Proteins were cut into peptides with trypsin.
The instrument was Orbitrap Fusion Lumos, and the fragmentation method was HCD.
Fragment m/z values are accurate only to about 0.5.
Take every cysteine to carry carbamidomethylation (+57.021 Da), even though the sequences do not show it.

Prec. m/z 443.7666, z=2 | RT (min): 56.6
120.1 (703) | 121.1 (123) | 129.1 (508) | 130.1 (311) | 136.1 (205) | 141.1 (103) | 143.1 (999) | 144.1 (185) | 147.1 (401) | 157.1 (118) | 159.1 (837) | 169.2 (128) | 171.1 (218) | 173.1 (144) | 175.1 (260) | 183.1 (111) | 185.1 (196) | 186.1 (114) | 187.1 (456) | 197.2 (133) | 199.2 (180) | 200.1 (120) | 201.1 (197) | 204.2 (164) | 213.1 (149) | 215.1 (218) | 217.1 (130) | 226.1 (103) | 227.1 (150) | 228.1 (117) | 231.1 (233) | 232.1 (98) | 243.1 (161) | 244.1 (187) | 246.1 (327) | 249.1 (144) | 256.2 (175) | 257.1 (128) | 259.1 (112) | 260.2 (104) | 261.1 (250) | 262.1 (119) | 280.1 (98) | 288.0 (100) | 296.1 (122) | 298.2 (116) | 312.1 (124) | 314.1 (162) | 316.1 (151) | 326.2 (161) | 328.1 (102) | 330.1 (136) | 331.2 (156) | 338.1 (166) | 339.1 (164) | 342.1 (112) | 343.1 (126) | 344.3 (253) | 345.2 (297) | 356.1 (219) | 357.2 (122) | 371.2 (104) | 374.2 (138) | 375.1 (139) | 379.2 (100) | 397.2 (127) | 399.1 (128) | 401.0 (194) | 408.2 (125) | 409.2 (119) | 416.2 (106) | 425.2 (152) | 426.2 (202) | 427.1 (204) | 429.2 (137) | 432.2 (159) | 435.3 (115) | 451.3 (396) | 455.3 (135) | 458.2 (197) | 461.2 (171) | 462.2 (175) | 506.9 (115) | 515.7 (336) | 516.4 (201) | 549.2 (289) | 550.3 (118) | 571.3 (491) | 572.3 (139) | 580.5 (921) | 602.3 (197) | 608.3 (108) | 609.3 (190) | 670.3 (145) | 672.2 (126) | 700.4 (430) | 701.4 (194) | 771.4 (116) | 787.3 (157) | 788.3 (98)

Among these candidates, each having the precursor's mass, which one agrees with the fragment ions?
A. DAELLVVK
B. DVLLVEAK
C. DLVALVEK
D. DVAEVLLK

DAELLVVK, labeled A. Looking at matched b and y ions, we get 10 for A, 6 for B, 7 for C and 5 for D.

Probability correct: 0.99
Annotation:
159.1 a2
129.1 y1-18
571.3 y5
187.1 b2
700.4 y6
147.1 y1
246.1 y2
345.2 y3
458.2 y4
701.4 y6 iso1
316.1 b3
572.3 y5 iso1
429.2 b4
771.4 y7
328.1 y3-17
288.0 a3